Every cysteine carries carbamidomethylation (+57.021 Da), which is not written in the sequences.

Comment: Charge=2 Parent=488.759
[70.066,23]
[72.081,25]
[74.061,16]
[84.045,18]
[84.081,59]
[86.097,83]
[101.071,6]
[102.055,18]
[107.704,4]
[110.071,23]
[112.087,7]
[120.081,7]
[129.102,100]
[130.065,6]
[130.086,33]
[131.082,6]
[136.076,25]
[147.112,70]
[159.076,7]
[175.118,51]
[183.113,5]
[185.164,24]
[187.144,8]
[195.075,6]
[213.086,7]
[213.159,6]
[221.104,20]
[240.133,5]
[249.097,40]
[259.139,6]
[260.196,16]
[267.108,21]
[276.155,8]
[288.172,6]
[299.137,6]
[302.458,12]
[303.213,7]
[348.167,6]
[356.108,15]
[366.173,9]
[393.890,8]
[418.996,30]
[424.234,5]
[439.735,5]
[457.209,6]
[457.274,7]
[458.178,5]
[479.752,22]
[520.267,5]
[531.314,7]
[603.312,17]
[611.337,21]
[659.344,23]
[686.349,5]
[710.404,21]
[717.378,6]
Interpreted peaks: 72.081 is Imm-V; 74.061 is Imm-T; 84.045 is Imm-E-H2O; 84.081 is Imm-K-NH3; 86.097 is Imm-L/I; 102.055 is a_1; 110.071 is Imm-H; 129.102 is y_1-H2O; 130.086 is y_1-NH3; 136.076 is Imm-Y; 147.112 is y_1; 249.097 is b_2-H2O; 260.196 is y_2; 267.108 is b_2; 348.167 is b_3-H2O; 366.173 is b_3; 424.234 is y_7^2+; 479.752 is p-H2O^2+; 611.337 is y_5; 710.404 is y_6
Candidate: EHVSYTLK [99%]
Theoretical neutral mass: 975.5025 Da; Cleavages seen: 5 of 7; Organism: Nasonia vitripennis

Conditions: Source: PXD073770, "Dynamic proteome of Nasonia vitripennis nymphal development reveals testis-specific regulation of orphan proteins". Sampled organism(s): Nasonia vitripennis. Proteolysis: trypsin. Instrument | Q Exactive HF.